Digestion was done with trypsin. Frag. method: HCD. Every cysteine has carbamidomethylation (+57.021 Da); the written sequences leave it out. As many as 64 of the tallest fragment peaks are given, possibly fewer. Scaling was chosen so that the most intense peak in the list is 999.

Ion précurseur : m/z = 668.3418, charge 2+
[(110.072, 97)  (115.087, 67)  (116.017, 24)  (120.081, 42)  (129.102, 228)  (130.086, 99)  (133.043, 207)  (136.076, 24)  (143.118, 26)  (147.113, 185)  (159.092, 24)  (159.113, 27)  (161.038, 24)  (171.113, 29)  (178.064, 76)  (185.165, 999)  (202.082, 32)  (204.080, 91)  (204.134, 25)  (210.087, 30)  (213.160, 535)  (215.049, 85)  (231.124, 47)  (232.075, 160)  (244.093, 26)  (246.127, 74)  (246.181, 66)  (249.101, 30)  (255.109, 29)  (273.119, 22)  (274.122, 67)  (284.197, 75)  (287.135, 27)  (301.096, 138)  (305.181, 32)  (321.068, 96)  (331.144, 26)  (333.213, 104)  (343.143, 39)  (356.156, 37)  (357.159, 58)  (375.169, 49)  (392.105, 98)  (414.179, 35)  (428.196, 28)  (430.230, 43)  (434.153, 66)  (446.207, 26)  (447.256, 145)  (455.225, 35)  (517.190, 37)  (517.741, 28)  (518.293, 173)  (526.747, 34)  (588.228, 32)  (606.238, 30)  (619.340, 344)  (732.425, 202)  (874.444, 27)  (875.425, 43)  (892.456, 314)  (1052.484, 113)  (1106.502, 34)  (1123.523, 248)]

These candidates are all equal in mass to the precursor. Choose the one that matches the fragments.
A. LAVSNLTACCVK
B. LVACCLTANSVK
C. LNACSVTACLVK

Answer: B (LVACCLTANSVK).

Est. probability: 99%
Ion assignments: 147.113 = y1, 246.181 = y2, 333.213 = y3, 447.256 = y4, 518.293 = y5, 619.340 = y6, 732.425 = y7, 892.456 = y8, 1052.484 = y9, 526.747 = y9++, 1123.523 = y10, 213.160 = b2, 284.197 = b3, 129.102 = y1-H2O, 130.086 = y1-NH3, 430.230 = y4-NH3, 874.444 = y8-H2O, 875.425 = y8-NH3, 517.741 = y9-H2O++, 1106.502 = y10-NH3, 185.165 = a2, 143.118 = int(VA-CO), 171.113 = int(VA), 202.082 = int(NS), 204.080 = int(AC-CO), 232.075 = int(AC), 246.127 = int(CL-CO), 255.109 = int(ANS-H2O), 273.119 = int(ANS), 274.122 = int(CL), 287.135 = int(TAN), 321.068 = int(CC), 331.144 = int(VAC), 357.159 = int(CLT-H2O), 375.169 = int(CLT), 392.105 = int(ACC), 434.153 = int(CCL), 446.207 = int(CLTA), 133.043 = imm. C(cam)